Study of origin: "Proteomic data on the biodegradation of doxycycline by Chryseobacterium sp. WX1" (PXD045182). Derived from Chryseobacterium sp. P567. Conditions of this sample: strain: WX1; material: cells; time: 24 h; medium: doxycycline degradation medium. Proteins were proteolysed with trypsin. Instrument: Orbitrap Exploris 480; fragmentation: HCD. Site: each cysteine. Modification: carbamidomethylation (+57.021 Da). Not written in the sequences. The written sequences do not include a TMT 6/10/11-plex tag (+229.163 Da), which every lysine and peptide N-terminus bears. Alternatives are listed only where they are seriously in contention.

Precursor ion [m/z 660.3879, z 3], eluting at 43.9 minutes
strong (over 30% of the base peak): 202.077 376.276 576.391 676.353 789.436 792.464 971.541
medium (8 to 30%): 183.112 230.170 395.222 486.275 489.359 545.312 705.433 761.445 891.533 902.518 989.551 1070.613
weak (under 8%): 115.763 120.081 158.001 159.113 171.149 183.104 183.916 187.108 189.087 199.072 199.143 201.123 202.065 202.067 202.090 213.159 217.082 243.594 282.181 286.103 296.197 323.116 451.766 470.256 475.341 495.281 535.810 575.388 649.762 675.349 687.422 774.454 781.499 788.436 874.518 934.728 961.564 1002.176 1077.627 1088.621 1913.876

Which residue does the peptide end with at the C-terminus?
Lysine [K].

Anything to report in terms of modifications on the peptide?
No modifications to list.

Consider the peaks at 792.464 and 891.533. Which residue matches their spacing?
gap=99.069; residue=valine (V); residue mass=99.068

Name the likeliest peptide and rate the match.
{"SIDMILSVVSESIK": "confident, 99%"}

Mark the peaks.
159.113 is internal SV-CO | 171.149 is internal VV-CO | 183.112 is internal LS-H2O | 187.108 is internal SV | 189.087 is internal SE-CO | 199.072 is internal SE-H2O | 199.143 is internal VV | 201.123 is internal LS | 217.082 is internal SE | 230.170 is intact tag | 376.276 is y1 | 489.359 is y2 | 545.312 is b3 | 576.391 is y3 | 676.353 is b4 | 687.422 is y4-H2O | 705.433 is y4 | 761.445 is a5 | 774.454 is y5-H2O | 789.436 is b5 | 792.464 is y5 | 891.533 is y6 | 902.518 is b6 | 971.541 is b7-H2O | 989.551 is b7 | 1070.613 is b8-H2O | 1077.627 is y8 | 1088.621 is b8

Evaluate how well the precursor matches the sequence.
Calculated m/z 660.3881 implies an error of -0.4 ppm.

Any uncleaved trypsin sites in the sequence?
It has none.

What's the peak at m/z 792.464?
That peak, m/z 792.464, is y5: the last 5 residues (SESIK), charge 1+.